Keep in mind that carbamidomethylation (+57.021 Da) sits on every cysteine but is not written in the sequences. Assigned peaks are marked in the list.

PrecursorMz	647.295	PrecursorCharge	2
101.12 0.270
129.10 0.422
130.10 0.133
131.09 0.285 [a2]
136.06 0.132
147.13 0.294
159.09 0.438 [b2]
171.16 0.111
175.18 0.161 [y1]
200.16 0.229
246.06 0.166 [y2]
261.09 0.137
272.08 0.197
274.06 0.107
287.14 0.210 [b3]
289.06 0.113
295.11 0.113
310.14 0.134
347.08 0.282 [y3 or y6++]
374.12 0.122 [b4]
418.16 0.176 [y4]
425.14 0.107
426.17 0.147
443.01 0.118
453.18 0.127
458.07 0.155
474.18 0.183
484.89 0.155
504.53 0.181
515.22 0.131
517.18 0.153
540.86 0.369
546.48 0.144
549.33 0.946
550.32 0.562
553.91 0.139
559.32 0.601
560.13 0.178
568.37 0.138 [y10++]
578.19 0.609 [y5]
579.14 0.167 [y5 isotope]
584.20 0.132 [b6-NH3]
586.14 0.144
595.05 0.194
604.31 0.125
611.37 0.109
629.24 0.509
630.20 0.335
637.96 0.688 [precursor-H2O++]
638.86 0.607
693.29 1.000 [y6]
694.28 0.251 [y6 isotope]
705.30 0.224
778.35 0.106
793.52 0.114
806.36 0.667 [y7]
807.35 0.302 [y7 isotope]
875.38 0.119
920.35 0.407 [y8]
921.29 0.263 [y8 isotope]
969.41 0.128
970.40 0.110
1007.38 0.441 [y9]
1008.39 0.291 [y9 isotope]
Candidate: SAQSNLDCATAR
ID confidence: confident
PTMs: only the fixed ones | Matched intensity: 43% | From protein: Probable ATP-dependent RNA helicase DHX34 (Dhx34, Q9DBV3) | Taxon: Mus musculus | Precursor neutral mass: 1292.575 Da | Order not fixed by the main ion series: S1-A2, A9-T10

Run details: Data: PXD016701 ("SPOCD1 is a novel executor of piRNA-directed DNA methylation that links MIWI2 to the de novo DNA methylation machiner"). Sample: Mus musculus. Sample conditions: material: foetal testis; time: embryonic day 16.5; genotype: Spocd1 HA-tagged (Spocd1HA/+); treatment: benzonase; extract: anti-HA immunoprecipitation. The digestion used trypsin. Acquisition: HCD on Orbitrap Fusion Lumos. Low-resolution MS/MS; allow 0.5 m/z on fragment masses.